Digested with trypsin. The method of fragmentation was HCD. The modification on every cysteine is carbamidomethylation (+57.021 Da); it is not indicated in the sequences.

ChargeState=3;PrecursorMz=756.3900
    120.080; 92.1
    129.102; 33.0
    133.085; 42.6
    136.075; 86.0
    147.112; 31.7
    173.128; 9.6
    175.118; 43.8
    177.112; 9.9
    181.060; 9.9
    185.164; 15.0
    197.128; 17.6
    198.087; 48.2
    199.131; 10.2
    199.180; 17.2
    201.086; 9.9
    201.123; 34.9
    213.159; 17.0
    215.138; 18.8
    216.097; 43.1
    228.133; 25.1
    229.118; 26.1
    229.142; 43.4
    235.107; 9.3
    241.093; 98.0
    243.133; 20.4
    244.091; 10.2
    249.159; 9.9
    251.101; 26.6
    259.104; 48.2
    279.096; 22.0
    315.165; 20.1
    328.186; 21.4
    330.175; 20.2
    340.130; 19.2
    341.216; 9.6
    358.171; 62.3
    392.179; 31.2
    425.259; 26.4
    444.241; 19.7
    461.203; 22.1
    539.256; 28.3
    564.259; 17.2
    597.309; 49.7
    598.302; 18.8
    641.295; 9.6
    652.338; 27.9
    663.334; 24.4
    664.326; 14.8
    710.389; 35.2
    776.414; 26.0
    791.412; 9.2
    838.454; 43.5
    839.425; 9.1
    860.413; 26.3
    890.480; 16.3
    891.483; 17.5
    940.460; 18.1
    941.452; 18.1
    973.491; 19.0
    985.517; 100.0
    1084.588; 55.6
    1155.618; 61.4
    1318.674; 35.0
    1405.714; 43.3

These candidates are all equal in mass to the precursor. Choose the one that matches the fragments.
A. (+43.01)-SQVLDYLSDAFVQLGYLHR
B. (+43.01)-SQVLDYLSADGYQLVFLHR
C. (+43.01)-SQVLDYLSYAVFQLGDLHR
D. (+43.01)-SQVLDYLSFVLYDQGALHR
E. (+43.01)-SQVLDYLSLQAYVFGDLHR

C: (+43.01)-SQVLDYLSYAVFQLGDLHR. Matched fragment ions of the b and y series: 6 for A, 6 for B, 12 for C, 6 for D and 7 for E.

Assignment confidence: 0.90
Fragment assignments:
175.118: y1
425.259: y3
597.309: y5
710.389: y6
838.454: y7
985.517: y8
1084.588: y9
1155.618: y10
1318.674: y11
1405.714: y12
259.104: b2
358.171: b3
241.093: b2-H2O
330.175: a3
173.128: LS-CO internal
185.164: VL-CO internal
201.123: LS internal
213.159: VL internal
228.133: QV internal
229.118: LD internal
235.107: YA internal
251.101: SY internal
279.096: DY internal
328.186: VLD internal
341.216: QVL internal
392.179: LDY internal
120.080: Imm-F
136.075: Imm-Y